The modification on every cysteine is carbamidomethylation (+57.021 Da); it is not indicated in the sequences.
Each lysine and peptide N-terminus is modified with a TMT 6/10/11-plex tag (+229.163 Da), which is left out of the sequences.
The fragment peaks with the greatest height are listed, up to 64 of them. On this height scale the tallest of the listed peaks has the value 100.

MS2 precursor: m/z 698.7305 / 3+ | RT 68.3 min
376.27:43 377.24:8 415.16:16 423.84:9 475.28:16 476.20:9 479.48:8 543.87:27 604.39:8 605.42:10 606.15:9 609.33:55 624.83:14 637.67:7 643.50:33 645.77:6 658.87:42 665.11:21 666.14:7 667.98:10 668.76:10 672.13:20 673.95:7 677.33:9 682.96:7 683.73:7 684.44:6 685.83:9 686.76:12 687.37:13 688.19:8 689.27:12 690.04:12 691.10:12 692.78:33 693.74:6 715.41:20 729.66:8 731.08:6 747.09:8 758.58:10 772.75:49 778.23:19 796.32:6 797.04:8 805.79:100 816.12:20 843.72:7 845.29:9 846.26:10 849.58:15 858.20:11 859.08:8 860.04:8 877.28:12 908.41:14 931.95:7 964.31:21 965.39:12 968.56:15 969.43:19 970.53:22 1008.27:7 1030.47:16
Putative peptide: KLEQEMVLSQAFGR - secure
Mods: only the fixed ones | Molecular formula: C87[13C]8H158N22[15N]2O26S | Mass error: -0.6 ppm | Intensity explained: 21% | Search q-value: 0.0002 | Taxon: Mus musculus
Ions assigned: 609.33: b6^2, 658.87: b7^2, 692.78: prec-18^3, 543.87: b5^2, 715.41: b8^2, 778.23: y7, 479.48: b4^2, 931.95: b12^2

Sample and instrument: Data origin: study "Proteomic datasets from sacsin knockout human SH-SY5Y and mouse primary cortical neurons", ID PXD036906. Sample: Mus musculus. The proteins were cleaved with trypsin. Fragment ions were generated by CID. The fragment scans are low resolution (about ±0.5 m/z).